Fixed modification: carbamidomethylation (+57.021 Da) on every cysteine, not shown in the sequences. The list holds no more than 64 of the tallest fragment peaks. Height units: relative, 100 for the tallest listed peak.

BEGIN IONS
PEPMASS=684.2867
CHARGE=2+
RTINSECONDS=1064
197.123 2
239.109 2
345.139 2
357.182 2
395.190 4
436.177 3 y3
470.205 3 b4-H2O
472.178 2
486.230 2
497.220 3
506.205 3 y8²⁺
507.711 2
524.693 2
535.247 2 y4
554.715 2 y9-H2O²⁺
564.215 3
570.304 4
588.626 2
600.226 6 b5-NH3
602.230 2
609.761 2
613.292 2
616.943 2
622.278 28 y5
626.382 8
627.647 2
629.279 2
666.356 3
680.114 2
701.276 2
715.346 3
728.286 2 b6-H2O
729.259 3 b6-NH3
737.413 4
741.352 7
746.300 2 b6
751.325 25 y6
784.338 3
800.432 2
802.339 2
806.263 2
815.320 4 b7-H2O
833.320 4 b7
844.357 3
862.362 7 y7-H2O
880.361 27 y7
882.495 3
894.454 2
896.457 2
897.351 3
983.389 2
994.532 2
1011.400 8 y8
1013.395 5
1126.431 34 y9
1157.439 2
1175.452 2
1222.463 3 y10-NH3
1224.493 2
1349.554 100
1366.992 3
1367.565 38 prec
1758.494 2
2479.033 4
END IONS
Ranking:
* QLDMEESVCEK, probability 99%
Modifications: only the fixed ones
Share of listed intensity explained: 48%
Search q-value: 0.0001
From protein: BRO domain-containing protein 1 (PDIGIT_LOCUS10286, A0A9W4XX71)
Position in protein: 475-485
Residues whose order the peaks leave open: Q1-L2, C9-K11

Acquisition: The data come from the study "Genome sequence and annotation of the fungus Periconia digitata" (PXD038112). Organism: Periconia digitata. Sample conditions: strain: Y3 (CNCM I-4278); material: mycelium. For digestion, trypsin was used. Mass spectrometer: timsTOF Pro.